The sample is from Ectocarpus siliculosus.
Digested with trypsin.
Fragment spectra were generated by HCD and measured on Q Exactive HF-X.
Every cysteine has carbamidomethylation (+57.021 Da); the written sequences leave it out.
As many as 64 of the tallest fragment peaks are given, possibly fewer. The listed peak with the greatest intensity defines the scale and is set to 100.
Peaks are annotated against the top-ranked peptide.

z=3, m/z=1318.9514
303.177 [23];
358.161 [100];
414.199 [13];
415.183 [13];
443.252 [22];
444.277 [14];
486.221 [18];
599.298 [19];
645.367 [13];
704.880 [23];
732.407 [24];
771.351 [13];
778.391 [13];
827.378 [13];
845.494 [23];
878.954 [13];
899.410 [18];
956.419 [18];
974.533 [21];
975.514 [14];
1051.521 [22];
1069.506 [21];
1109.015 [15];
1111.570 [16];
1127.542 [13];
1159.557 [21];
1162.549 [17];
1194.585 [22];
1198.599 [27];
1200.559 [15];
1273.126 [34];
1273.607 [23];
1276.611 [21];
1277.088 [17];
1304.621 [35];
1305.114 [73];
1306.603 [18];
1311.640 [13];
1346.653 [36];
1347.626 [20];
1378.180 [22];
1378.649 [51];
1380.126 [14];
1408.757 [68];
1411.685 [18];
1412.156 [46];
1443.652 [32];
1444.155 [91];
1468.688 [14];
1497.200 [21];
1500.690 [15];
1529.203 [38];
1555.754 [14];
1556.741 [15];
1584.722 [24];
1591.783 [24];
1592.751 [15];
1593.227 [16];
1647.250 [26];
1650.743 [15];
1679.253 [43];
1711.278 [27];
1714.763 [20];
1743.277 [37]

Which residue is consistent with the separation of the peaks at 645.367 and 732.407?
Subtraction gives 87.040, which matches the residue mass of serine (S) (87.032).

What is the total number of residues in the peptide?
37 residues long.

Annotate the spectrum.
y3: 303.177
y6: 645.367
y7: 732.407
y8: 845.494
y9: 974.533
y10: 1111.570
y11: 1198.599
y13: 1408.757
y13++: 704.880
y14++: 778.391
y22++: 1194.585
y24++: 1304.621
y26++: 1443.652
y29++: 1592.751
b3: 358.161
b6: 599.298
b8: 771.351
b9: 899.410
b10: 956.419
b11: 1069.506
b12: 1200.559
b13: 1347.626
b11-H2O: 1051.521
b31-NH3++: 1647.250
int(DQGI): 414.199
int(EDIG): 415.183
y24++ isotope: 1305.114
y26++ isotope: 1444.155

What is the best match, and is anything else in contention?
IEDIGAGDQGIMFGYATDETDSLM[+15.9949]PLSHELSTQIGAR
Confidence in the match: very strong, 99%
Competing matches: none found

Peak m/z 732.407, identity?
The peak at m/z 732.407 is the ion y7, which here means the last 7 residues (STQIGAR), charge 1+.